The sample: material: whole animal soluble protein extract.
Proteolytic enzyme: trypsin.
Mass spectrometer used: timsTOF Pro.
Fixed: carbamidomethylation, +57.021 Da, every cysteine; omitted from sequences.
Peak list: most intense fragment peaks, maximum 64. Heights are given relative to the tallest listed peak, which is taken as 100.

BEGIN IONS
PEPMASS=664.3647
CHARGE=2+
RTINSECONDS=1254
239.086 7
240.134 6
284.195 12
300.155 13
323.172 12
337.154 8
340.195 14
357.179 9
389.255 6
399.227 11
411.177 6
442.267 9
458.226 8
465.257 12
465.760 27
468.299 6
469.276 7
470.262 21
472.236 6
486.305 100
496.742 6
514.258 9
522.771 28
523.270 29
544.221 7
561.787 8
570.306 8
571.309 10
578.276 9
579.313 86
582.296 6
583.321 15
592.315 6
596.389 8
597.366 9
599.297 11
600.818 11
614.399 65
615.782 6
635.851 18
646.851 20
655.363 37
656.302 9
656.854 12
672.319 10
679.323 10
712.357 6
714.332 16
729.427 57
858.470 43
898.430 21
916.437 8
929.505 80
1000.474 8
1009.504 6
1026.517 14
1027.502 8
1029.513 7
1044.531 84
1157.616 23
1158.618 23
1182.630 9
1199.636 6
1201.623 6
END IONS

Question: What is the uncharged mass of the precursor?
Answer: 1326.715 Da, from (m/z − 1.00728) × 2.

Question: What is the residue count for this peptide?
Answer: 12 amino acid residues.

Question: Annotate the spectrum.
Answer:
y3+ +NKK	389.255
y4+ +P	486.305
y5+ +K	614.399
y6+ +D	729.427
y7+ +E	858.470
y8+ +A	929.505
y8++	465.257
y9+ +D	1044.531
y9++	522.771
y10+ +L	1157.616
y10++	579.313
y11++ +L	635.851
b3+ +GLL	284.195
b4+ +D	399.227
b5+ +A	470.262
b7+ +ED	714.332
y4-NH3+	469.276
y9-H2O+	1026.517
y9-NH3+	1027.502
y9-NH3++	514.258
y10-H2O++	570.306
a5+	442.267
parent-H2O++	655.363
int. LDA	300.155
y9++ 13C	523.270
y10+ 13C	1158.618

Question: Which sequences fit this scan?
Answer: GLLDAEDKPNKK
Confidence: 0.99

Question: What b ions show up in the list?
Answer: b3, b4, b5 and b7.

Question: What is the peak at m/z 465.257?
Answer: m/z 465.257 is due to y8++, that is, the last 8 residues (AEDKPNKK), charge 2+.